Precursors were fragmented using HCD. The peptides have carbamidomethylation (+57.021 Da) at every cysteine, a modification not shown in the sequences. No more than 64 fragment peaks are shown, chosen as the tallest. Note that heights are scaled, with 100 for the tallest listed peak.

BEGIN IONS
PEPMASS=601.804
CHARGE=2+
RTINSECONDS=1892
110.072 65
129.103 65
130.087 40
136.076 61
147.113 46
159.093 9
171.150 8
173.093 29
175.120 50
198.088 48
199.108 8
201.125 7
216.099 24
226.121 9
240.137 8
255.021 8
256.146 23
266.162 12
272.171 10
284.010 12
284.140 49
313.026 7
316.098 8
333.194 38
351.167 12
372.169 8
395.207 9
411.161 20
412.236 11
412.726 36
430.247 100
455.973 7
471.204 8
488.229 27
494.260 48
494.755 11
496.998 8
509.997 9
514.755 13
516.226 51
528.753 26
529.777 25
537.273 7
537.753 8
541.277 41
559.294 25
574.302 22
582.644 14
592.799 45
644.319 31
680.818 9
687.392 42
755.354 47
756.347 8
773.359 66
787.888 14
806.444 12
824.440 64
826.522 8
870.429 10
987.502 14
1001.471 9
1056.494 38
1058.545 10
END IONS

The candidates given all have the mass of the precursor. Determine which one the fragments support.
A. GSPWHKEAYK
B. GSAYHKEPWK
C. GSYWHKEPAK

Best fit: B
Match counts for b and y ions: 5 for A, 17 for B and 5 for C.

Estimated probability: 0.99
Annotated peaks:
m/z 110.072: immonium H
m/z 129.103: y1-H2O
m/z 130.087: y1-NH3
m/z 136.076: immonium Y
m/z 147.113: y1
m/z 159.093: immonium W
m/z 198.088: b3-H2O
m/z 216.099: b3
m/z 256.146: internal-PW-CO
m/z 266.162: internal-HK
m/z 284.140: internal-PW
m/z 333.194: y2
m/z 372.169: internal-AYH
m/z 395.207: internal-HKE
m/z 412.236: y3-H2O
m/z 412.726: y6++
m/z 430.247: y3
m/z 488.229: a5
m/z 494.260: y7++
m/z 516.226: b5
m/z 528.753: b9++
m/z 529.777: y8++
m/z 541.277: y4-H2O
m/z 559.294: y4
m/z 592.799: parent-H2O++
m/z 644.319: b6
m/z 687.392: y5
m/z 755.354: b7-H2O
m/z 773.359: b7
m/z 806.444: y6-H2O
m/z 824.440: y6
m/z 987.502: y7
m/z 1056.494: b9
m/z 1058.545: y8